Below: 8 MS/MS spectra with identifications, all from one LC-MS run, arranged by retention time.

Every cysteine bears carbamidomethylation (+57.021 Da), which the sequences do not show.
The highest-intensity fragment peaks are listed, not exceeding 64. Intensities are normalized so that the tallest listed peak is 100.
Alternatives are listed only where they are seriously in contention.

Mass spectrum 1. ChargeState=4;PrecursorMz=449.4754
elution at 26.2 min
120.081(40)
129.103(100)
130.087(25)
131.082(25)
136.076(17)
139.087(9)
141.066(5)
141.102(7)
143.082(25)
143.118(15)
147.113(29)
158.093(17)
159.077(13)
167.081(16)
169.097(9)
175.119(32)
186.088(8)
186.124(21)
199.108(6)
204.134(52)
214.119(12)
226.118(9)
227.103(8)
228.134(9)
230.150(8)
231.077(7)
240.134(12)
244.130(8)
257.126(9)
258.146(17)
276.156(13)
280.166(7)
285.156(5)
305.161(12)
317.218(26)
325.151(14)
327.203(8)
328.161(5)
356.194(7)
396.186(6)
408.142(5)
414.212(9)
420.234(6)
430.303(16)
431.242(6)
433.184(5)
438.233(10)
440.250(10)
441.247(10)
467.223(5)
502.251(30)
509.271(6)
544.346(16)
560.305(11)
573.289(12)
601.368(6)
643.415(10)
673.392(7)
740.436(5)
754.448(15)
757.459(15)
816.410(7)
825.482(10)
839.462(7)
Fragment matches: y1 147.113; y2 276.156; y4 502.251; y5 573.289; y7 816.410; b2 159.077; y1-H2O 129.103; y1-NH3 130.087; y2-H2O 258.146; b2-H2O 141.066; b5-H2O 441.247; a2 131.082; internal YDE 408.142; imm. Y 136.076
Hits:
* ASATKYDEIDKAPEEK	0.90
Modifications: none
Theoretical neutral mass: 1793.8683 Da
Measured neutral mass: 1793.872 Da

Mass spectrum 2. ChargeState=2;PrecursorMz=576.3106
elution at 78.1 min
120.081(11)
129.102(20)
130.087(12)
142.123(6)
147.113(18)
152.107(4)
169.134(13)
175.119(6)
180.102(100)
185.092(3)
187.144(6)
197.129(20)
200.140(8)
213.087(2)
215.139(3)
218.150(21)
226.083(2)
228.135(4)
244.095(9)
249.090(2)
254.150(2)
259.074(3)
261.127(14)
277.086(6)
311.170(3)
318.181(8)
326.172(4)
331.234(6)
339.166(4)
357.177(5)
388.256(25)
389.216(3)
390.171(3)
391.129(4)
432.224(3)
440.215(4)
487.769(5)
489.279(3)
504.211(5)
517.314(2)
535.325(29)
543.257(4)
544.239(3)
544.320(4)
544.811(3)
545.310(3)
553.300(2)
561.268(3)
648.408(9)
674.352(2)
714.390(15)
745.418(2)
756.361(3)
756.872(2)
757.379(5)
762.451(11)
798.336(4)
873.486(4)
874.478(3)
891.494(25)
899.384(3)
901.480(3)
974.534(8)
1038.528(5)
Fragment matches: y1 147.113; y2 218.150; y3 331.234; y4 388.256; y5 535.325; y6 648.408; y7 762.451; y8 891.494; y9 1038.528; b2 261.127; b3 390.171; b4 504.211; y1-H2O 129.102; y1-NH3 130.087; y2-H2O 200.140; y7-NH3 745.418; y8-H2O 873.486; y9-CH4SO 974.534; b2-CH4SO 197.129; b3-CH4SO 326.172; b4-CH4SO 440.215; b5-CH4SO 553.300; internal IFG 318.181; internal ENI-H2O 339.166; internal ENI 357.177; internal FGLA 389.216; internal M(ox)EN 391.129; internal NIFG 432.224; imm. F 120.081
Hits:
* LM(ox)ENIFGLAK	0.99
Modifications: oxidation on M2
Theoretical neutral mass: 1150.6056 Da
Measured neutral mass: 1150.607 Da

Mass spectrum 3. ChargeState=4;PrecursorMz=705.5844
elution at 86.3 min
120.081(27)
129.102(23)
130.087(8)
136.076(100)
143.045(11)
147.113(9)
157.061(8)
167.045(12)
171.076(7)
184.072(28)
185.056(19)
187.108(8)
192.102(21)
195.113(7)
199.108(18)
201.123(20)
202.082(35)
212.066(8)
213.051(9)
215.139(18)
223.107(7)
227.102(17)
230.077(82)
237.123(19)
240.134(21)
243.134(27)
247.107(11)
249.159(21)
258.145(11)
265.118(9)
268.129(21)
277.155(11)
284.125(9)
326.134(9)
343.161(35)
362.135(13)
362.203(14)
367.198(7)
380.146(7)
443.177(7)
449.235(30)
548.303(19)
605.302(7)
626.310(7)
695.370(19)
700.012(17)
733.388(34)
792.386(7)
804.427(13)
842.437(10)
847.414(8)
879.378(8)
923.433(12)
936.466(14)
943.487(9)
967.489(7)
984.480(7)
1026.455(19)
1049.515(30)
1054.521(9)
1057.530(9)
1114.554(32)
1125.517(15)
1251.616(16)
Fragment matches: y1 147.113; y4 362.203; y5 449.235; y6 548.303; y7 695.370; y8 842.437; y9 943.487; y10 1057.530; y11 1114.554; y12 1251.616; y12^2+ 626.310; y17^2+ 936.466; y19^2+ 1049.515; y19^3+ 700.012; b2 230.077; b3 343.161; y1-H2O 129.102; y1-NH3 130.087; b2-H2O 212.066; b2-NH3 213.051; b3-NH3 326.134; a2 202.082; internal VS 187.108; internal PE-CO 199.108; internal PE 227.102; internal YT-CO 237.123; internal EK-H2O 240.134; internal YT-H2O 247.107; internal IY-CO 249.159; internal EK 258.145; internal YT 265.118; internal IY 277.155; internal YTD-H2O 362.135; internal YTD 380.146; internal TDPE 443.177; imm. F 120.081; imm. Y 136.076
Hits:
* NDIYTDPESEKYIHGNTFFVSGGTK	0.99
Modifications: none
Theoretical neutral mass: 2818.3086 Da
Measured neutral mass: 2818.308 Da

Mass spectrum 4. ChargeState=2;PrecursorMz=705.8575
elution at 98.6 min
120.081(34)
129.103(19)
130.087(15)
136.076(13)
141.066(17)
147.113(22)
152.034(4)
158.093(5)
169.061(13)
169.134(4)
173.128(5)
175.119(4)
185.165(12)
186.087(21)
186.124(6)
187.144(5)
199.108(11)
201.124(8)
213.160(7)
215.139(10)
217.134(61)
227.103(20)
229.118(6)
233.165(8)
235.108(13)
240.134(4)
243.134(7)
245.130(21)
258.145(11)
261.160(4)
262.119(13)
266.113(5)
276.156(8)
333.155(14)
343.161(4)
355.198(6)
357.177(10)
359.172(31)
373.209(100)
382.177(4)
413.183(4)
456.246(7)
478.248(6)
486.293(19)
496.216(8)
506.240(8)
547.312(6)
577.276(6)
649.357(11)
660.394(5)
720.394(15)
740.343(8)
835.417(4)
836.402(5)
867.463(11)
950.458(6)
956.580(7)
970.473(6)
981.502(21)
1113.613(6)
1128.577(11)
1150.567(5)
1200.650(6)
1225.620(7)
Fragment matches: y1 147.113; y2 276.156; y3 373.209; y4 486.293; y5 649.357; y6 720.394; y7 867.463; y8 981.502; y9 1128.577; y10 1225.620; b2 186.087; y1-H2O 129.103; y1-NH3 130.087; y2-H2O 258.145; y3-H2O 355.198; b2-NH3 169.061; b3-NH3 266.113; b4-NH3 413.183; a2 158.093; internal PE-CO 199.108; internal PF-CO 217.134; internal PE 227.103; internal AY 235.108; internal PF 245.130; internal FN 262.119; internal NFA 333.155; internal NPF 359.172; internal FAY 382.177; internal NFAY 496.216; internal PFNF 506.240; internal PFNFA 577.276; internal PFNFAY 740.343; imm. F 120.081; imm. Y 136.076
Hits:
* ANPFNFAYLPEK	0.99
Modifications: none
Theoretical neutral mass: 1409.6980 Da
Measured neutral mass: 1409.700 Da

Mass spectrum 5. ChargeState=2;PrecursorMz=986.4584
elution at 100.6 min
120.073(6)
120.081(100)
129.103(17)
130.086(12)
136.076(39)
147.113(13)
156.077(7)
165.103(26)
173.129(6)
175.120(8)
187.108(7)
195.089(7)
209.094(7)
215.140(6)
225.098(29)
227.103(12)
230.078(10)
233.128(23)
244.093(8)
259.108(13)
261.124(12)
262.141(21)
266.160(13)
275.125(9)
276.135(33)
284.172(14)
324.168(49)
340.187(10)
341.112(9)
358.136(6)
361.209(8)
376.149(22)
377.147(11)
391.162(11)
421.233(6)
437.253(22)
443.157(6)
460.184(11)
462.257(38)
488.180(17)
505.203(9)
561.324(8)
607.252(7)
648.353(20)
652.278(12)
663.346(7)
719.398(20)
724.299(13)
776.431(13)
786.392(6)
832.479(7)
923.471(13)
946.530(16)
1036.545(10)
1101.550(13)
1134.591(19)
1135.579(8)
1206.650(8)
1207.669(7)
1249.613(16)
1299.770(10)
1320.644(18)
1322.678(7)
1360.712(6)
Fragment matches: y1 147.113; y2 262.141; y3 361.209; y4 462.257; y5 561.324; y6 648.353; y7 719.398; y8 832.479; y9 946.530; y11 1134.591; y12 1249.613; y13 1320.644; b2 276.135; b3 391.162; b4 505.203; b5 652.278; y1-H2O 129.103; y1-NH3 130.086; b2-NH3 259.108; b4-NH3 488.180; internal SV 187.108; internal DN 230.078; internal QD 244.093; internal QDN 358.136; internal DNF 377.147; imm. F 120.081
Hits:
* FQDNFADGMNIASVTVDK	0.99
Modifications: none
Theoretical neutral mass: 1970.9044 Da
Measured neutral mass: 1970.902 Da

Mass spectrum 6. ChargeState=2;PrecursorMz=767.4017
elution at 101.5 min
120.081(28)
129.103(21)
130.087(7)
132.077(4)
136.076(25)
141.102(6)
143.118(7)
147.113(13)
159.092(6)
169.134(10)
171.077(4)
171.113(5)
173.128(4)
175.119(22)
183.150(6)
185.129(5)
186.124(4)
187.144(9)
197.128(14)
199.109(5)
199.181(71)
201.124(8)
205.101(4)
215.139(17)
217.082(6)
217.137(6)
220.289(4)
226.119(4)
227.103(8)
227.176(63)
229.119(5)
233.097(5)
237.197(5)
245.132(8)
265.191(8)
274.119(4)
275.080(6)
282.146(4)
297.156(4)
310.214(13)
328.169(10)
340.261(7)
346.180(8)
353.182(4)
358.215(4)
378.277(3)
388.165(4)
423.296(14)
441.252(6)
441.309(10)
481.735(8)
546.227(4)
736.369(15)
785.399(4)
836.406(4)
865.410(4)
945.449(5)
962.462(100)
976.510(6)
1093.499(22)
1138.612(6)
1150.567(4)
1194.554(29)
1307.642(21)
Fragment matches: y1 175.119; y6 736.369; y7 865.410; y8 962.462; y8^2+ 481.735; y9 1093.499; y10 1194.554; y11 1307.642; b2 227.176; b3 340.261; b4 441.309; y8-NH3 945.449; b4-H2O 423.296; a2 199.181; internal SI-CO 173.128; internal LT-CO 187.144; internal LT-H2O 197.128; internal PE-CO 199.109; internal SI 201.124; internal TM-CO 205.101; internal LT 215.139; internal PE 227.103; internal TM 233.097; internal LTM-H2O 328.169; internal LTM 346.180; internal PETMS 546.227
Hits:
* LILTMPETMSIER	0.99
Modifications: none
Theoretical neutral mass: 1532.7942 Da
Measured neutral mass: 1532.789 Da

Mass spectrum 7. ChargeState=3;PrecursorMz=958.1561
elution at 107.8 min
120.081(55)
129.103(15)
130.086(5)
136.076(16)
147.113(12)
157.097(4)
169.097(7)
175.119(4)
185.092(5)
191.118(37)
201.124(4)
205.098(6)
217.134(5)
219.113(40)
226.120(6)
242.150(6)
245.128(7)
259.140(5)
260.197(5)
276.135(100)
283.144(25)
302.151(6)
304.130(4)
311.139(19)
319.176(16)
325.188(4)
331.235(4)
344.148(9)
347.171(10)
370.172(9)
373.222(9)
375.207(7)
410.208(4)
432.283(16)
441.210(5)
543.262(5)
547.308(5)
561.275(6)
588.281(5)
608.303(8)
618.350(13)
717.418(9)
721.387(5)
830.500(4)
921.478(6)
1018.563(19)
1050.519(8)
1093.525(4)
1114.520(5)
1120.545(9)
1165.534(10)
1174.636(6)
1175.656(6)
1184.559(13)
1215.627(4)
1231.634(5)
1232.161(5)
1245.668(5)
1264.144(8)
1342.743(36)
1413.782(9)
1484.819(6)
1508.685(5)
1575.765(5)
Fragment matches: y1 147.113; y2 260.197; y3 331.235; y4 432.283; y5 547.308; y6 618.350; y7 717.418; y8 830.500; y10 1018.563; y14 1342.743; y15 1413.782; y16 1484.819; b2 219.113; b3 276.135; b4 347.171; b7 588.281; y1-H2O 129.103; y1-NH3 130.086; a2 191.118; a4 319.176; internal GV 157.097; internal AP 169.097; internal PS 185.092; internal FG 205.098; internal GAP 226.120; internal PAGV 325.188; internal PSGQ 370.172; internal PSGQA 441.210; imm. F 120.081
Hits:
* AFGAPSGQAFGIM(ox)HAAPAGVGMIVADTALK	0.98
Modifications: oxidation on M13
Theoretical neutral mass: 2871.4412 Da
Measured neutral mass: 2871.446 Da

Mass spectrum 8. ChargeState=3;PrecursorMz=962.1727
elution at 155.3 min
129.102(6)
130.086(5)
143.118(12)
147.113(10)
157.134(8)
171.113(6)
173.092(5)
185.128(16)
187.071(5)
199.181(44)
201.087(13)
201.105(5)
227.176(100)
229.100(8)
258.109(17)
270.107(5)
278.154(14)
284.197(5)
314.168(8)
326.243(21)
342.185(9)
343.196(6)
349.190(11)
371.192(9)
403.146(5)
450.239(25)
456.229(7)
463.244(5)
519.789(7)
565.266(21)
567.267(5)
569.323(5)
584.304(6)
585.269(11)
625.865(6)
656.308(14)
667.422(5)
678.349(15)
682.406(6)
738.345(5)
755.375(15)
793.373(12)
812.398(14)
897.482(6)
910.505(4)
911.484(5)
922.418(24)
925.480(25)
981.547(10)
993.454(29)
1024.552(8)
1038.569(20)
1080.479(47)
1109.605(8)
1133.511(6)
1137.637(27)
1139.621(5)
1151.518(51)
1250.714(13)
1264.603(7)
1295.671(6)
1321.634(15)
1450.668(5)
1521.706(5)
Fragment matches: y1 147.113; y2 278.154; y3 349.190; y4 450.239; y5 565.266; y6 678.349; y7 793.373; y8 922.418; y9 993.454; y10 1080.479; y11 1151.518; y12 1264.603; y13 1321.634; y14 1450.668; y15 1521.706; b2 227.176; b3 326.243; b6 667.422; b8 910.505; b9 981.547; b11 1137.637; b12 1250.714; y1-H2O 129.102; y1-NH3 130.086; y11-H2O 1133.511; y11-H2O^2+ 567.267; a2 199.181; internal AV-CO 143.118; internal LA-CO 157.134; internal AV 171.113; internal TA 173.092; internal LA 185.128; internal EG 187.071; internal EA 201.087; internal PM-CO 201.105; internal PM 229.100; internal AEG 258.109; internal GIL 284.197; internal LAE 314.168; internal PMI 342.185; internal IASA 343.196; internal LAEG 371.192; internal SAED 403.146; internal PMIN 456.229; internal PMINE 585.269; internal PMINEA 656.308
Hits:
* ILVPMINEAVGILAEGIASAEDIDTAMK	0.98
Modifications: none
Theoretical neutral mass: 2883.4973 Da
Measured neutral mass: 2883.496 Da

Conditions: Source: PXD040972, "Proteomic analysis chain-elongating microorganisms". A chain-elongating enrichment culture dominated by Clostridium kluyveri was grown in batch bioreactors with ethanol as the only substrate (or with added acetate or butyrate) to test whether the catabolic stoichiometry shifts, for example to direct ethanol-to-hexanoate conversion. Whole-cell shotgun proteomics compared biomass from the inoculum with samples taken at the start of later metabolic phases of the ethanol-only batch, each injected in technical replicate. Recorded for this sample: organism: Clostridium kluyveri-dominated enrichment culture; material: cell pellet; medium: mineral medium. Proteins were digested with trypsin. Instrument: Q Exactive; fragmentation: HCD.